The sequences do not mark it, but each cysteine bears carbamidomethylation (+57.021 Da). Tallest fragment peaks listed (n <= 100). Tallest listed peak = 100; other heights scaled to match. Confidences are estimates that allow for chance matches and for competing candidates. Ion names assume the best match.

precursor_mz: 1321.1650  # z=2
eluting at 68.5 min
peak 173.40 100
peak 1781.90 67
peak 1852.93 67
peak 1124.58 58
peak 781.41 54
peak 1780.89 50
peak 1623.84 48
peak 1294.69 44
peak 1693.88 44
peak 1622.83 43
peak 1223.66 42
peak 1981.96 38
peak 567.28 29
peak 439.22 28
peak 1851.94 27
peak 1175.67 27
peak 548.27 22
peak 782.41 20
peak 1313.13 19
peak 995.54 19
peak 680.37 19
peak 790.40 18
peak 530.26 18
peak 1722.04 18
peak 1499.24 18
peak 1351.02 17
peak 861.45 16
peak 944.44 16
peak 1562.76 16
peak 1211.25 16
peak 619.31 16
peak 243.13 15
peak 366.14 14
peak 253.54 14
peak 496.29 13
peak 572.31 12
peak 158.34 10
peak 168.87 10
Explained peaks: 439.22 [y3 +YEK]; 567.28 [y4 +Q]; 680.37 [y5 +L]; 781.41 [y6 +T]; 995.54 [y8 +TI]; 1124.58 [y9 +E]; 1223.66 [y10 +V]; 1294.69 [y11 +A]; 1622.83 [y14 +NDV]; 1693.88 [y15 +A]; 1780.89 [y16 +S]; 1851.94 [y17 +A]; 243.13 [b2 +IE]; 548.27 [b5 +FAS]; 790.40 [b7 +LE]; 861.45 [b8 +A]; 530.26 [b5-H2O]; 1623.84 [y14 iso1]; 1781.90 [y16 iso1]
First choice: IEFASLEASANDVAVETITLQYEK
Assignment confidence: 99%
Modified residues: none
Calculated monoisotopic mass: 2640.3170 Da
Precursor error: -0.6 ppm
Explained intensity: 59%
Bond coverage: 14 of 23
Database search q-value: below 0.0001
Protein's organism: Ferrimicrobium acidiphilum
Observed mass: 2640.315 Da
Residues the ladder does not order: I1-E2, F3-S5, L6-E7, N11-V13, T17-I18, Y22-K24

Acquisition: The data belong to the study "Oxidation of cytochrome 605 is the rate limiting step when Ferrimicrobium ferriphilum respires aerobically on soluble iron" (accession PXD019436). In terms of species, the sample is from Ferrimicrobium acidiphilum DSM 19497. Proteins were digested with trypsin. The fragmentation method was HCD, and the measurements were made on Orbitrap Fusion.